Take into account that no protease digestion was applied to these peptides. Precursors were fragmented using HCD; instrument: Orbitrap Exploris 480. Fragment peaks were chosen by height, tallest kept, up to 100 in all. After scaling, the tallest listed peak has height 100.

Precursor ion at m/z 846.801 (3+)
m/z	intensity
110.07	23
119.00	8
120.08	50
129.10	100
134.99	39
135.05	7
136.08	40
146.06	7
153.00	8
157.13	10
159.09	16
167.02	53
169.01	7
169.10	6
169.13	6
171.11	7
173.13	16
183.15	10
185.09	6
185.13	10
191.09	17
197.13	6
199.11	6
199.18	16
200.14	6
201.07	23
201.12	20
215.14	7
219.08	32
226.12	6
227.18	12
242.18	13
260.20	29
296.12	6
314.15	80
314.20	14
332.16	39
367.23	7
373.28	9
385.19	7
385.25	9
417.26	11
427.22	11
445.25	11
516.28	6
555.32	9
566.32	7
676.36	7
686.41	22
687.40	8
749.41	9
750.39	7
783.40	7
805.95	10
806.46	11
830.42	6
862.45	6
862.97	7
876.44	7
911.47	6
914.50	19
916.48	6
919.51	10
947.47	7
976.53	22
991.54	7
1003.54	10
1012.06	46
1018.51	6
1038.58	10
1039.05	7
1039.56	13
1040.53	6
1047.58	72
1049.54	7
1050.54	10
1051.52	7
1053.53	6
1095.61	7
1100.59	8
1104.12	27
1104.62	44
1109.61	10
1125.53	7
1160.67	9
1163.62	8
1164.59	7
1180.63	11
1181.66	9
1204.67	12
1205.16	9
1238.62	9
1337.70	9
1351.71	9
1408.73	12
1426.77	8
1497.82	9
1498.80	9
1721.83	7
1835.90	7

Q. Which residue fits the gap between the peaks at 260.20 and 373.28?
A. The peaks are 113.08 apart, matching leucine or isoleucine (L/I) with residue mass 113.08.

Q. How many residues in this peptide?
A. Its length is 24 residues.

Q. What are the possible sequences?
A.
- MSLLAANNLLAGLRGEPMPSELKL, probability 99%

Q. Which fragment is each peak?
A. 191.09 is a2; 201.07 is b2-18; 219.08 is b2; 260.20 is y2; 314.15 is b3-18; 332.16 is b3; 373.28 is y3; 417.26 is a4; 427.22 is int. PSEL; 445.25 is b4; 555.32 is int. PSELK; 686.41 is y6; 749.41 is y14^2+; 805.95 is y15^2+; 806.46 is y15^2+ isotope; 911.47 is b9-17; 914.50 is y8; 919.51 is y17^2+; 976.53 is y18^2+; 1003.54 is y19-17^2+; 1012.06 is y19^2+; 1038.58 is y20-18^2+; 1039.05 is y20-17^2+; 1047.58 is y20^2+; 1095.61 is b11-17; 1104.12 is y21^2+; 1104.62 is y21^2+ isotope; 1160.67 is y22^2+; 1426.77 is y13; 1497.82 is y14

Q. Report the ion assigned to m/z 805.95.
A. m/z 805.95 is identified as y15^2+, representing the last 15 residues (LAGLRGEPMPSELKL), charge 2+.

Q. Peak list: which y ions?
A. y2, y3, y6, y8, y13, y14, y15, y17, y18, y19, y20, y21 and y22.

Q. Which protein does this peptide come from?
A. Glyoxylate reductase/hydroxypyruvate reductase (GRHPR, Q9UBQ7, Homo sapiens), residues 305 to 328.

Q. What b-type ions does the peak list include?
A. b2, b3 and b4.